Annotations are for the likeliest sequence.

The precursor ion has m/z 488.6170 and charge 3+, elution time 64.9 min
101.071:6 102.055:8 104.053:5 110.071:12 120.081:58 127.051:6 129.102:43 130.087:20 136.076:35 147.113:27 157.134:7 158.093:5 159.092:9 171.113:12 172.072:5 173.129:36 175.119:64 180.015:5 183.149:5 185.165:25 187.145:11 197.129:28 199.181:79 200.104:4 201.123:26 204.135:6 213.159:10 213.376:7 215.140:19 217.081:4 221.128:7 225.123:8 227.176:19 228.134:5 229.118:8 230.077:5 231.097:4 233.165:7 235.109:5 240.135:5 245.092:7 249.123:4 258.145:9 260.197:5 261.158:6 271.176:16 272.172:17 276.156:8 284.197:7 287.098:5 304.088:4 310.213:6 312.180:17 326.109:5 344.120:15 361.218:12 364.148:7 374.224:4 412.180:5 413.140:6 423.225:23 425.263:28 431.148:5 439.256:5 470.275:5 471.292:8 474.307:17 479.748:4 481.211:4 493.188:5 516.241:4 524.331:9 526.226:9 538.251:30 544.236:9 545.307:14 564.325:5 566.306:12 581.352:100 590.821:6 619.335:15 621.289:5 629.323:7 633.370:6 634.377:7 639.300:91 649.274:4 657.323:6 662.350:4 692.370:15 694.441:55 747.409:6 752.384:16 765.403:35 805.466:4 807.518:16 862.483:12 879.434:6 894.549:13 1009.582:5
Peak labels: imm H 110.071, y1-NH3 158.093, internal-GGG 172.072, y1 175.119, a2 199.181, b2 227.176, internal-LGG 228.134, internal-GGD 230.077, b3 284.197, internal-GGGD 287.098, y2 312.180, y3 425.263, y4 524.331, y5-NH3 564.325, y5 581.352, y12++ 590.821, y13++ 619.335, a8 629.323, b8 657.323, y6 694.441, b9-H2O 752.384, y7 807.518, y8 894.549, y9 1009.582
First choice: ILGGGGDSLIGVLHR (confidence 99%)
PTMs: none
Precursor mass error: +2.4 ppm
Explained intensity: 35%
Cleavages seen: 11 of 14
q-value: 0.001
Measured neutral mass: 1462.829 Da
Specificity: one end was not made by the enzyme
Residues whose order the peaks leave open: none

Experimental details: The sample analysed here came from Maribacter sp. MAR_2009_72. Sample details: strain: MAR_2009_72 (DSM 29384); material: cells; medium: HaHa_100V with 0.3 g/L casamino acids; treatment: galactose; dose: 2 g/L; time: harvest at OD600 0.25. Digestion was done with trypsin. Note that the data were acquired on Q Exactive HF with HCD fragmentation.